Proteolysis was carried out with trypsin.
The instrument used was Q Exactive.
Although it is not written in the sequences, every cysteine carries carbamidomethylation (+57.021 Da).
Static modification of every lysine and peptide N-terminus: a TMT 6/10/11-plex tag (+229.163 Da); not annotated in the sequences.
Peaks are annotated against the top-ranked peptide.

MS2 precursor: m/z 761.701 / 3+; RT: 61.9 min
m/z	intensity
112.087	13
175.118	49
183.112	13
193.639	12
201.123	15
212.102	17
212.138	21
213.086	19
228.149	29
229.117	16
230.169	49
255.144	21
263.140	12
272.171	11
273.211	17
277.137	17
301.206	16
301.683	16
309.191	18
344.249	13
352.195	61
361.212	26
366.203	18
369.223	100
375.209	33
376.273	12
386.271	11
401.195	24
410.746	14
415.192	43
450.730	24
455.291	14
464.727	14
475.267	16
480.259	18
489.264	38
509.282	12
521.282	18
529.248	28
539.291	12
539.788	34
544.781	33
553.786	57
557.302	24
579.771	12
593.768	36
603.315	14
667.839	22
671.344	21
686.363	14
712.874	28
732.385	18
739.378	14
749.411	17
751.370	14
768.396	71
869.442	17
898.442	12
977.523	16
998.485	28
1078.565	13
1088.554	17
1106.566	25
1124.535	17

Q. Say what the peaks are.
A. 175.118 (y1 +R), 272.171 (y2 +P), 369.223 (y3 +P), 557.302 (y5 +ST), 671.344 (y6 +N), 768.396 (y7 +P), 869.442 (y8 +T), 998.485 (y9 +E), 386.271 (b1 +R), 193.639 (b1^2), 277.137 (b2^2 +S[Phospho]), 415.192 (b4^2 +FE), 464.727 (b5^2 +V), 529.248 (b6^2 +E), 593.768 (b7^2 +E), 255.144 (y2-NH3), 352.195 (y3-NH3), 539.291 (y5-H2O), 751.370 (y7-NH3), 455.291 (b2-H3PO4), 228.149 (b2-H3PO4^2), 301.683 (b3-H3PO4^2), 366.203 (b4-H3PO4^2), 480.259 (b6-H3PO4^2), 1088.554 (b7-H3PO4), 544.781 (b7-H3PO4^2), 201.123 (int. EV-CO), 212.102 (int. PN), 229.117 (int. EV), 112.087 (Imm-R-NH3), 230.169 (cleaved tag)

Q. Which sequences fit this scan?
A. RS[Phospho]FEVEEVETPNSTPPR
Estimated confidence: very high, 98%

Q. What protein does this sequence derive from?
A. Septin-9 (SEPTIN9, Q9UHD8), residues 29 to 45.

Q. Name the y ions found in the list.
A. y1, y2, y3, y5, y6, y7, y8 and y9.

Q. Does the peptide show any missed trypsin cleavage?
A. 1, located after R1.